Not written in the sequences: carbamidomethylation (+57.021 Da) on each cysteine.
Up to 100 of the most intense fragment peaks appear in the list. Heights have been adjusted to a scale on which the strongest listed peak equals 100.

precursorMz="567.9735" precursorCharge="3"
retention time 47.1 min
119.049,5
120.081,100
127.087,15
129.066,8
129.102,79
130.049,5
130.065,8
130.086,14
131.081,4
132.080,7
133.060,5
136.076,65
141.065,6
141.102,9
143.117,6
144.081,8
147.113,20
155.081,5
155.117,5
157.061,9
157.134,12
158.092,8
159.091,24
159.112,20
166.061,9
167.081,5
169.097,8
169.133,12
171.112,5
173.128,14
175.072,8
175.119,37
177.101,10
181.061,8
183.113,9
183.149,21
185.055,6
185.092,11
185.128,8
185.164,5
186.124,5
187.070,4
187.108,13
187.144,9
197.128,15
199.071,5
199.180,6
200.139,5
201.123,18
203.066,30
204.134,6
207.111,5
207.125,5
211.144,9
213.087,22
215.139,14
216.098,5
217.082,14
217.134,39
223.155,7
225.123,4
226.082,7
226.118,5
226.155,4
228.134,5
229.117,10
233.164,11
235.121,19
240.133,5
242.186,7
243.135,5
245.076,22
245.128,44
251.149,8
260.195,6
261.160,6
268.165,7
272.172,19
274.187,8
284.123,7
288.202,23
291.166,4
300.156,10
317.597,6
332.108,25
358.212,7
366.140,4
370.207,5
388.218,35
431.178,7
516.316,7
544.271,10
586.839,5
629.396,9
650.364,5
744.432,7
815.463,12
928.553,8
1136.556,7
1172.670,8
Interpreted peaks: y1 +K at 147.11 | y2 +G at 204.13 | y3 +S at 291.17 | y4 +P at 388.22 | y5 +K at 516.32 | y6 +L at 629.40 | y7 +D at 744.43 | y8 +A at 815.46 | y9 +I at 928.55 | y11 +PF at 1172.67 | y11^2+ at 586.84 | b2 +VS at 187.11 | b4 +DE at 431.18 | y1-H2O at 129.10 | y1-NH3 at 130.09 | y2-H2O at 186.12 | y4-H2O at 370.21 | b2-H2O at 169.10 | b3-H2O at 284.12 | a2 at 159.11 | internal IAD at 300.16 | internal SDE at 332.11 | internal PFI at 358.21 | immonium F at 120.08
Putative IDs:
1. VSDEVPFIADLKPSGK	high
Modified residues: none
Calculated mass: 1700.8985 Da
Mass error: +0.1 ppm
Order not fixed by the main ion series: V1-S2, D3-E4, P6-F7

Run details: The sample was digested using trypsin. The fragments were produced by HCD.